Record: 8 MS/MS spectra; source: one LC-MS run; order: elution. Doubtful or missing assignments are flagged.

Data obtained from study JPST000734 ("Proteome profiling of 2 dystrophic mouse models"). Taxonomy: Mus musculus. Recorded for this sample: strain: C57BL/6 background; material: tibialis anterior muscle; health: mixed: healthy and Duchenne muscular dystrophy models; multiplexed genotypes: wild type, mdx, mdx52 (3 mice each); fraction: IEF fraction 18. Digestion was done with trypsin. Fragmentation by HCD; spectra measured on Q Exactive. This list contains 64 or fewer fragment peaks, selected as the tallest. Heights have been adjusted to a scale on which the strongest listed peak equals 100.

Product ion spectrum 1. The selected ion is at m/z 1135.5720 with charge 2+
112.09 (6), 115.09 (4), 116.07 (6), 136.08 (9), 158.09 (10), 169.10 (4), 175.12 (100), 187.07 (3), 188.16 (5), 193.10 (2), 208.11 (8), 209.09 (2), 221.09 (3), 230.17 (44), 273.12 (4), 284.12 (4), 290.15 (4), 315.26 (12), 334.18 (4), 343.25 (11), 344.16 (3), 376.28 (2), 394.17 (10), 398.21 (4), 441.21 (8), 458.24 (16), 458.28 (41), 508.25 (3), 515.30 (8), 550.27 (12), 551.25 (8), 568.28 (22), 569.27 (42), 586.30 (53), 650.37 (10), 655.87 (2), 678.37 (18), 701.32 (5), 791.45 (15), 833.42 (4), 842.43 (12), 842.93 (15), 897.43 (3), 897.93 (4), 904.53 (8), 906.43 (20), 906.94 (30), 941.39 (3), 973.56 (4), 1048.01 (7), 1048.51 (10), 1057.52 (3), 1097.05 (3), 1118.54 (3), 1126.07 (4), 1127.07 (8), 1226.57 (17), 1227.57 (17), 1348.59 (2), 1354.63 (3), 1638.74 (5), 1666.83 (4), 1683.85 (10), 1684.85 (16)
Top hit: [+229.1629]-IDGYIISYREEDQPADR at M+1
Probability: 99%
Protein's organism: Mus musculus; Observed mass: 2269.129 Da (M+1 peak)
Assigned peaks: 175.12 = y1; 290.15 = y2; 458.24 = y4; 586.30 = y5; 701.32 = y6; 906.43 = y15 2+; 343.25 = b1; 458.28 = b2; 515.30 = b3; 678.37 = b4; 791.45 = b5; 904.53 = b6; 655.87 = b9 2+; 1683.85 = b12; 842.43 = b12 2+; 1048.01 = b16 2+; 158.09 = y1-NH3; 273.12 = y2-NH3; 344.16 = y3-NH3; 441.21 = y4-NH3; 568.28 = y5-H2O; 569.27 = y5-NH3; 941.39 = y8-H2O; 1348.59 = y11-NH3; 897.43 = y15-H2O 2+; 973.56 = b7-H2O; 1666.83 = b12-NH3; 833.42 = b12-H2O 2+; 315.26 = a1; 650.37 = a4; 1126.07 = p-H2O 2+; 169.10 = internal PA; 187.07 = internal AD; 193.10 = internal GY-CO; 221.09 = internal GY; 284.12 = internal PAD; 334.18 = internal GYI; 112.09 = imm. R-NH3; 136.08 = imm. Y; 230.17 = tag ion; 842.93 = b12 2+ 13C; 897.93 = y15-H2O 2+ 13C; 906.94 = y15 2+ 13C; 1048.51 = b16 2+ 13C; 1684.85 = b12 13C

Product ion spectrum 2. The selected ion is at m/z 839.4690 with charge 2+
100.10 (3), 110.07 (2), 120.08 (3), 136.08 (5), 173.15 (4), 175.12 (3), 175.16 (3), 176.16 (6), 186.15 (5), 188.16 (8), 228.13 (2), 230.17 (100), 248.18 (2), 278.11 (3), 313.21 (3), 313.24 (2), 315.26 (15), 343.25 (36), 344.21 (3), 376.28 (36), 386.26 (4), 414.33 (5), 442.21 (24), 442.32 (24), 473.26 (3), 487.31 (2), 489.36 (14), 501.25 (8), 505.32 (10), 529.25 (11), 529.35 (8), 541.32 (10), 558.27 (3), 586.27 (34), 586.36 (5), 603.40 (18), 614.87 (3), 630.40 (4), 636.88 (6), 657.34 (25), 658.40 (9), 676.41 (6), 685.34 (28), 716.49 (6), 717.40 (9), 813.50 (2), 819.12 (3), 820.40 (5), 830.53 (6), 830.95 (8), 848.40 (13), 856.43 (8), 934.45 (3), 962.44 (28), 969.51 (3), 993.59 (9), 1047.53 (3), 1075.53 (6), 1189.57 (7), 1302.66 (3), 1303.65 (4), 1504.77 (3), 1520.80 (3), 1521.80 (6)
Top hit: [+229.1629]-D[-18.0106]DSGVYNINLK[+229.1629]
Probability: 45%
Other contenders: [+229.1629]-DD[-18.0106]SGVYNINLK[+229.1629], 45%
Protein's organism: Mus musculus; Observed mass: 1676.923 Da
Assigned peaks for the first candidate: 376.28 = y1; 489.36 = y2; 603.40 = y3; 716.49 = y4; 830.53 = y5; 993.59 = y6; 442.21 = b2; 529.25 = b3; 586.27 = b4; 685.34 = b5; 848.40 = b6; 962.44 = b7; 1075.53 = b8; 1189.57 = b9; 1302.66 = b10; 813.50 = y5-NH3; 501.25 = a3; 558.27 = a4; 657.34 = a5; 820.40 = a6; 934.45 = a7; 1047.53 = a8; 830.95 = p-NH3 2+; 228.13 = internal NI; 278.11 = internal YN; 136.08 = imm. Y; 230.17 = tag ion; 1303.65 = b10 13C

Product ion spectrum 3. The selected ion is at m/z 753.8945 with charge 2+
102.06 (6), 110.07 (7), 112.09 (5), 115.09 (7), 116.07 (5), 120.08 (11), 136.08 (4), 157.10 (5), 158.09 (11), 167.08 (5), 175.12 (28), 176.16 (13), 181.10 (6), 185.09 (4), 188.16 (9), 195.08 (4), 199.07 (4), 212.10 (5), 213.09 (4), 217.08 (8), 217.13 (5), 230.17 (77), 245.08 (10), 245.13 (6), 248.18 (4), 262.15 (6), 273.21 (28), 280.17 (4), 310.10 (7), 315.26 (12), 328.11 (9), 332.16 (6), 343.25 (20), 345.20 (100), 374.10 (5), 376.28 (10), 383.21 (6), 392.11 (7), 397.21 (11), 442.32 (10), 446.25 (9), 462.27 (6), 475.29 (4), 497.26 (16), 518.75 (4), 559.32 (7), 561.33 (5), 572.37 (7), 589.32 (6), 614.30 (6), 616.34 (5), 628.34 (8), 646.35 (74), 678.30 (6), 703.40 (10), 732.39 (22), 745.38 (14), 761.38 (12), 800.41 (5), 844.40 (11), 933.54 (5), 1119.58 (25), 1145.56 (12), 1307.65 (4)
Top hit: [+229.1629]-DPFRDSPLSSR at M+1
Probability: 90%
Protein's organism: Mus musculus; Observed mass: 1505.774 Da (M+1 peak)
Assigned peaks: 175.12 = y1; 262.15 = y2; 462.27 = y4; 559.32 = y5; 280.17 = y5 2+; 646.35 = y6; 761.38 = y7; 345.20 = b1; 589.32 = b3; 158.09 = y1-NH3; 245.13 = y2-NH3; 332.16 = y3-NH3; 628.34 = y6-H2O; 112.09 = imm. R-NH3; 120.08 = imm. F; 230.17 = tag ion

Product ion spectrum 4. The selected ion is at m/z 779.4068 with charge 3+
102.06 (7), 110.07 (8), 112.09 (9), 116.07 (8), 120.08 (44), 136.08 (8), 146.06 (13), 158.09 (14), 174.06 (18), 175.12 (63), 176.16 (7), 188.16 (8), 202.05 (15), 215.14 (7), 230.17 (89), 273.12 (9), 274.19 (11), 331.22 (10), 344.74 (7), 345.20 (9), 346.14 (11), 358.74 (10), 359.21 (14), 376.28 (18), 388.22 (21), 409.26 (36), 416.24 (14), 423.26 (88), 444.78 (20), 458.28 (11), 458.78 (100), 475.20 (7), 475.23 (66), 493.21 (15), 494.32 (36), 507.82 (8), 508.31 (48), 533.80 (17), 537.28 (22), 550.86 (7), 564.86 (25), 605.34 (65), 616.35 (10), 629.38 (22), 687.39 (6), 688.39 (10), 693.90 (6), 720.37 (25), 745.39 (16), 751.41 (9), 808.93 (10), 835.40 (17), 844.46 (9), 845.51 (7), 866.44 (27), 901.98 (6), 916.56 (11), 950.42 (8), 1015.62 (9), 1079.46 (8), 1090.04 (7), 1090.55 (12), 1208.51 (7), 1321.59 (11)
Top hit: [+229.1629]-EK[+229.1629]EAVLEEDDDLW[+31.9898]VR
Probability: 90%
Protein's organism: Mus musculus; Observed mass: 2335.199 Da
Assigned peaks: 175.12 = y1; 274.19 = y2; 605.34 = y4; 720.37 = y5; 835.40 = y6; 950.42 = y7; 1079.46 = y8; 1208.51 = y9; 1321.59 = y10; 359.21 = b1; 358.74 = b2 2+; 845.51 = b3; 423.26 = b3 2+; 916.56 = b4; 458.78 = b4 2+; 1015.62 = b5; 508.31 = b5 2+; 564.86 = b6 2+; 629.38 = b7 2+; 693.90 = b8 2+; 751.41 = b9 2+; 808.93 = b10 2+; 866.44 = b11 2+; 158.09 = y1-NH3; 475.23 = y3-NH3; 331.22 = a1; 102.06 = imm. E; 112.09 = imm. R-NH3; 230.17 = tag ion

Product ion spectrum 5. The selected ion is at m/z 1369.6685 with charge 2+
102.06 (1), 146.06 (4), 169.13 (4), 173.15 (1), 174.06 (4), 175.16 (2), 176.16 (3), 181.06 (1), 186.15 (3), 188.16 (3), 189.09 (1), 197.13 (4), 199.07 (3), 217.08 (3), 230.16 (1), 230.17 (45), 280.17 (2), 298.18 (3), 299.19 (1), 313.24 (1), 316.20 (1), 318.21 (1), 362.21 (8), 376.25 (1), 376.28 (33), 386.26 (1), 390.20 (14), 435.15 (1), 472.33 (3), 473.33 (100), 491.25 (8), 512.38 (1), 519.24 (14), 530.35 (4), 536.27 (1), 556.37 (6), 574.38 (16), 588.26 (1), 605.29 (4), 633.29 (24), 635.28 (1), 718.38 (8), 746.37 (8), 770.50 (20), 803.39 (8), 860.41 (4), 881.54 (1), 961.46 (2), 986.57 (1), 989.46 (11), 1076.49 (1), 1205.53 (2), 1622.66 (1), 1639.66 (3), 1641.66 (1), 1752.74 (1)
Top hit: [+229.1629]-C[+57.0215]ENLGGESEW[+31.9898]SEISEPVTPK[+229.1629]
Probability: 85%
Other contenders: other, 15%
Protein's organism: Mus musculus; Observed mass: 2737.322 Da
Assigned peaks: 376.28 = y1; 473.33 = y2; 574.38 = y3; 770.50 = y5; 986.57 = y7; 390.20 = b1; 519.24 = b2; 633.29 = b3; 746.37 = b4; 803.39 = b5; 860.41 = b6; 989.46 = b7; 1076.49 = b8; 1205.53 = b9; 1639.66 = b12; 556.37 = y3-H2O; 881.54 = y6-H2O; 1622.66 = b12-NH3; 362.21 = a1; 491.25 = a2; 605.29 = a3; 718.38 = a4; 961.46 = a7; 169.13 = internal PV-CO; 189.09 = internal ES-CO; 197.13 = internal PV; 199.07 = internal ES-H2O; 217.08 = internal ES; 280.17 = internal PVT-H2O; 298.18 = internal PVT; 435.15 = internal SEW[+31.9898]; 102.06 = imm. E; 230.17 = tag ion

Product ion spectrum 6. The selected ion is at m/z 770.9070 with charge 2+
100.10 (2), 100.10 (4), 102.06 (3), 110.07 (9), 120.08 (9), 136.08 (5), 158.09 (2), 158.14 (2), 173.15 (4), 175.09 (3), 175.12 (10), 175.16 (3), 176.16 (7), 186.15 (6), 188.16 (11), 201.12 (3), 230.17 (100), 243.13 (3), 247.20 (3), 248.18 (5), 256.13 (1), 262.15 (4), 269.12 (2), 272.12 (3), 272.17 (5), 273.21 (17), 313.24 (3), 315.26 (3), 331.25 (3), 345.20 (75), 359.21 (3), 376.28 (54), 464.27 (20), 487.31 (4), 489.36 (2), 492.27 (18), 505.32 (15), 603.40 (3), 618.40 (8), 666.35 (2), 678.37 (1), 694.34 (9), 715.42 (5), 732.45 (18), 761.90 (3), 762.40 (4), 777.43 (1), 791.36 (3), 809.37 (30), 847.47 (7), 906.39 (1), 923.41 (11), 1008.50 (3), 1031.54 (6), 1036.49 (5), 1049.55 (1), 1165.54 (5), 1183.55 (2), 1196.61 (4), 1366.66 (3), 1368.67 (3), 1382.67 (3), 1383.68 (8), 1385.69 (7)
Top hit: [+229.1629]-DFW[+15.9949]DNLEK[+229.1629]
Probability: 90%
Protein's organism: Mus musculus; Observed mass: 1539.799 Da
Assigned peaks: 376.28 = y1; 505.32 = y2; 618.40 = y3; 732.45 = y4; 847.47 = y5; 1049.55 = y6; 1196.61 = y7; 345.20 = b1; 492.27 = b2; 694.34 = b3; 809.37 = b4; 923.41 = b5; 1036.49 = b6; 1165.54 = b7; 487.31 = y2-H2O; 715.42 = y4-NH3; 1031.54 = y6-H2O; 791.36 = b4-H2O; 906.39 = b5-NH3; 464.27 = a2; 666.35 = a3; 1008.50 = a6; 761.90 = p-H2O 2+; 762.40 = p-NH3 2+; 243.13 = internal LE; 102.06 = imm. E; 120.08 = imm. F; 230.17 = tag ion

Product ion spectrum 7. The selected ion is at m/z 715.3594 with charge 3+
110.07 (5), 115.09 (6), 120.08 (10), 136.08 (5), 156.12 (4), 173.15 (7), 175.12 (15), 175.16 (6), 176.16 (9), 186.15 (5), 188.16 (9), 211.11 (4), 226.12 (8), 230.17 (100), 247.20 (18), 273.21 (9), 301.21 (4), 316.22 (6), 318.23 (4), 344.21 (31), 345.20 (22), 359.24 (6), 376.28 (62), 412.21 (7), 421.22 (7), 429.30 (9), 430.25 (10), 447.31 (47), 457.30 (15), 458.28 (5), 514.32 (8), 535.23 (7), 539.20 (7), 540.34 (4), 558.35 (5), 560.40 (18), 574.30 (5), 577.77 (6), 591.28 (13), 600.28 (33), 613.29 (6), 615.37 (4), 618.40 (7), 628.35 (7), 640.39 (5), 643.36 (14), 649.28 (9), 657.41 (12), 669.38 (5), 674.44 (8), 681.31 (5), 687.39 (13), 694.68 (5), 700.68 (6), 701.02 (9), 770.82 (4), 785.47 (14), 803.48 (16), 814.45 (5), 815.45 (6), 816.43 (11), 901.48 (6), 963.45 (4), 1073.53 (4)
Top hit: [+229.1629]-NLTEEMAGLDENIAK[+229.1629], carrying a calcium ion in place of two protons (+37.947 Da) at an undetermined site
Probability: 90%
Observed mass: 2143.056 Da
Assigned peaks: 376.28 = y1; 447.31 = y2; 560.40 = y3; 674.44 = y4; 803.48 = y5; 344.21 = b1; 457.30 = b2; 558.35 = b3; 687.39 = b4; 816.43 = b5; 657.41 = y4-NH3; 785.47 = y5-H2O; 540.34 = b3-H2O; 669.38 = b4-H2O; 316.22 = a1; 429.30 = a2; 230.17 = tag ion

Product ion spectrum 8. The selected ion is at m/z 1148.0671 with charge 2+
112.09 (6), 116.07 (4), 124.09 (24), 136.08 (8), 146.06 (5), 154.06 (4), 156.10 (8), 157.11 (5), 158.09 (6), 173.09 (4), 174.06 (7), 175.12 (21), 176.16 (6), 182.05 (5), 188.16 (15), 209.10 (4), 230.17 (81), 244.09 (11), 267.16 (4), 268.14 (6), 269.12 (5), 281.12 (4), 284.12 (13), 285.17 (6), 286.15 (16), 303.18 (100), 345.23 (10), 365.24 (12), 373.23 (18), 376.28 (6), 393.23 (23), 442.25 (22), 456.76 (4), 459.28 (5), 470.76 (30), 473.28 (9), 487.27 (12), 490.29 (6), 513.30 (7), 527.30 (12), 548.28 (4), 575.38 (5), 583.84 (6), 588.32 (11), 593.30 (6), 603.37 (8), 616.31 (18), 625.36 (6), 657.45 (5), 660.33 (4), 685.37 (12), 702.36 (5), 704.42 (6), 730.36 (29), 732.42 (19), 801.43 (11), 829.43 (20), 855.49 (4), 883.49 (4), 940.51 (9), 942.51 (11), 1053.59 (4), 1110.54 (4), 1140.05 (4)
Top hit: [+229.1629]-E[+14.0157]NENVINEYSSILEDQR
Probability: 90%
Protein's organism: Mus musculus; Observed mass: 2294.120 Da
Assigned peaks: 175.12 = y1; 303.18 = y2; 660.33 = y5; 1110.54 = y9; 373.23 = b1; 487.27 = b2; 616.31 = b3; 730.36 = b4; 829.43 = b5; 942.51 = b6; 157.11 = y1-H2O; 158.09 = y1-NH3; 285.17 = y2-H2O; 286.15 = y2-NH3; 345.23 = a1; 459.28 = a2; 588.32 = a3; 702.36 = a4; 801.43 = a5; 112.09 = imm. R-NH3; 136.08 = imm. Y; 230.17 = tag ion